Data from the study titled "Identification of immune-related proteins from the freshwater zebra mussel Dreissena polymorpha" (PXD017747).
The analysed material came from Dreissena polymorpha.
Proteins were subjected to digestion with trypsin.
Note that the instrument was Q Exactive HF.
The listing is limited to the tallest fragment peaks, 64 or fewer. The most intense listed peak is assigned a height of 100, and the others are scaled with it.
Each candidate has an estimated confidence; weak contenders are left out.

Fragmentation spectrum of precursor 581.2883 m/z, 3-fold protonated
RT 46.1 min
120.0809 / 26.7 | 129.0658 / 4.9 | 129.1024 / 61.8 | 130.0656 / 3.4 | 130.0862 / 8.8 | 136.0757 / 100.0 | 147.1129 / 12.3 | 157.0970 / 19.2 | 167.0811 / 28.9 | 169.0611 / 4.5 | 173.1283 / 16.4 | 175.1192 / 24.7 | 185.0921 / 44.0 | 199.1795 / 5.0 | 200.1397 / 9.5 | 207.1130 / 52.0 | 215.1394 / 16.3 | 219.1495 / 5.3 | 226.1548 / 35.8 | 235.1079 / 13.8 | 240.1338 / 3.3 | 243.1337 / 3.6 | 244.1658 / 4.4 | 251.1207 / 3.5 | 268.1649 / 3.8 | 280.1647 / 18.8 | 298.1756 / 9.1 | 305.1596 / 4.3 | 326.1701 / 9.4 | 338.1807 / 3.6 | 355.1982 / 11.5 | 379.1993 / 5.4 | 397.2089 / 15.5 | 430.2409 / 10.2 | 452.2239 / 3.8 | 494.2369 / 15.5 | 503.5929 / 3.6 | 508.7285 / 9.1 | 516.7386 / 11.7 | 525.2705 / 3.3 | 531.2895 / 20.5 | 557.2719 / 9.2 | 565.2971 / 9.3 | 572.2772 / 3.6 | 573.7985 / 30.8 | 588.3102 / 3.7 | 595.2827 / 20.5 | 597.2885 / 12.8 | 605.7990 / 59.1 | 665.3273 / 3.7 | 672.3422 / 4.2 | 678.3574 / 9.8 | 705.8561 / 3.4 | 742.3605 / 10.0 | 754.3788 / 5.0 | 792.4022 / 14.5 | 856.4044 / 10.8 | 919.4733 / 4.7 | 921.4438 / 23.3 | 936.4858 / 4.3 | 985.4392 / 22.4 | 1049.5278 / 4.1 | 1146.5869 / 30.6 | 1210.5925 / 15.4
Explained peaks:
- 175.1192: y1
- 494.2369: y4
- 595.2827: y5
- 742.3605: y6
- 856.4044: y7
- 985.4392: y8
- 557.2719: y9^2
- 1210.5925: y10
- 605.7990: y10^2
- 705.8561: y12^2
- 754.3788: y13^2
- 235.1079: b2
- 430.2409: y4-CH4SO
- 531.2895: y5-CH4SO
- 678.3574: y6-CH4SO
- 792.4022: y7-CH4SO
- 921.4438: y8-CH4SO
- 525.2705: y9-CH4SO^2
- 1146.5869: y10-CH4SO
- 573.7985: y10-CH4SO^2
- 597.2885: y10-NH3^2
- 565.2971: b10-H2O^2
- 207.1130: a2
- 157.0970: internal PS-CO
- 167.0811: internal PS-H2O
- 185.0921: internal PS
- 226.1548: internal PK
- 280.1647: internal PSI-H2O
- 298.1756: internal PSI
- 355.1982: internal PKE
- 120.0809: imm. F
- 136.0757: imm. Y
Top hit: YAPSIPKENFTAM(+15.99)TR (confidence 0.99)
PTMs: oxidation on M13 | Chemical formula: C77H120N20O24S | Calculated mass: 1740.8505 Da | Precursor mass error: -4.3 ppm | Matched intensity: 73% | Bonds covered: 10 of 14 | Order not fixed by the main ion series: Y1-A2, S4-I5, A12-T14